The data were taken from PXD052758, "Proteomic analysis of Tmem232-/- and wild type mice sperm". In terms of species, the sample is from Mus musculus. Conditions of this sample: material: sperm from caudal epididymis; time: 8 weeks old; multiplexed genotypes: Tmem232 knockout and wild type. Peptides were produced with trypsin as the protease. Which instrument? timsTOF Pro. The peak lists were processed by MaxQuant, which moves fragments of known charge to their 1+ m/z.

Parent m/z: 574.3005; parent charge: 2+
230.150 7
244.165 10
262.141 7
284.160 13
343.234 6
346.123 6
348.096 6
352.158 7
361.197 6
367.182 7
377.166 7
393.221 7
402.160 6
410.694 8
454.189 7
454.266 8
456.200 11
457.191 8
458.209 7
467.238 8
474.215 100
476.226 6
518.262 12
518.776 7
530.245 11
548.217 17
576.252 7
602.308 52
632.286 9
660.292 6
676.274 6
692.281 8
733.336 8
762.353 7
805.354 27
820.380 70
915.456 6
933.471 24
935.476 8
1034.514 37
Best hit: LTLSMKPDDK
Chance of being right: 99%
Mods: none
Elemental formula: C49H86N12O17S
Mass error: -7.8 ppm
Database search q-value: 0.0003
Source protein: Presequence protease, mitochondrial (Pitrm1, Q8K411)
Species: Mus musculus
Neutral mass: 1146.586 Da
Ion assignments: 262.14 y2 | 367.18 y6++ | 377.17 y3 | 410.69 y7++ | 456.20 y4-H2O | 457.19 y4-NH3 | 467.24 y8++ | 474.22 y4 | 602.31 y5 | 820.38 y7 | 915.46 y8-H2O | 933.47 y8 | 1034.51 y9